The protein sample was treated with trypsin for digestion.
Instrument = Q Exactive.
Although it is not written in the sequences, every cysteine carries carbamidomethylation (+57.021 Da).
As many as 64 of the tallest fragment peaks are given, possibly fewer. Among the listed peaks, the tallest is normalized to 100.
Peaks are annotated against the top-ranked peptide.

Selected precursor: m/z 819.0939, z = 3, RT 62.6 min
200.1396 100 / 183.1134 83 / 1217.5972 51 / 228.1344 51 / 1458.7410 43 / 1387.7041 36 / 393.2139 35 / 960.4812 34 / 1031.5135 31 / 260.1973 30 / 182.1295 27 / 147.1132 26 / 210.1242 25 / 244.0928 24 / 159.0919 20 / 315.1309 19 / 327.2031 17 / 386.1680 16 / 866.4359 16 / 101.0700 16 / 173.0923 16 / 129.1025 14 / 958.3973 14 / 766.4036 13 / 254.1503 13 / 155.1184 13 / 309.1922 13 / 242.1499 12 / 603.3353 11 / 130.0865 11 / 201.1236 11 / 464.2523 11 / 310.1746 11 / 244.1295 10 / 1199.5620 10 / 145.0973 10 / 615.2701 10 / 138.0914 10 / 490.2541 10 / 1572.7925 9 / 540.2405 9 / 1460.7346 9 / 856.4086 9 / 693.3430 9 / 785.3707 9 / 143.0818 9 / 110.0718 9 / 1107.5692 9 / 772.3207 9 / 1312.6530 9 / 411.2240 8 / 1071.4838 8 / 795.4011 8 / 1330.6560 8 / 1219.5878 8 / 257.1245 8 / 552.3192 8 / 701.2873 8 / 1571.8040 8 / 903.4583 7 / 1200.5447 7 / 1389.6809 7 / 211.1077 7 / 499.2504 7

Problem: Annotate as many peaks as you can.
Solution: 147.1132 [y(1) +K], 260.1973 [y(2) +I], 490.2541 [y(4) +DD], 603.3353 [y(5) +I], 766.4036 [y(6) +Y], 903.4583 [y(7) +H], 960.4812 [y(8) +G], 1031.5135 [y(9) +A], 1217.5972 [y(10) +W], 1387.7041 [y(12) +GI], 1458.7410 [y(13) +A], 228.1344 [b(2) +QV], 327.2031 [b(3) +V], 129.1025 [y(1)-H2O], 130.0865 [y(1)-NH3], 210.1242 [b(2)-H2O], 211.1077 [b(2)-NH3], 309.1922 [b(3)-H2O], 310.1746 [b(3)-NH3], 411.2240 [b(4)-NH3], 552.3192 [b(6)-H2O], 795.4011 [b(9)-H2O], 866.4359 [b(10)-H2O], 101.0700 [a(1)], 200.1396 [a(2)], 143.0818 [int AA], 145.0973 [int TA-CO], 173.0923 [int TA], 183.1134 [int VT-H2O], 201.1236 [int VT], 242.1499 [int GAI], 244.0928 [int ADG], 244.1295 [int TAA], 315.1309 [int AADG], 110.0718 [Imm-H], 159.0919 [Imm-W]

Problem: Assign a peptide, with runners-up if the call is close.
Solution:
1. QVVTAAADGAIAGIWAGHYIDDIK (prob. 99%)

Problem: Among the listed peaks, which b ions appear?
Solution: b2 and b3.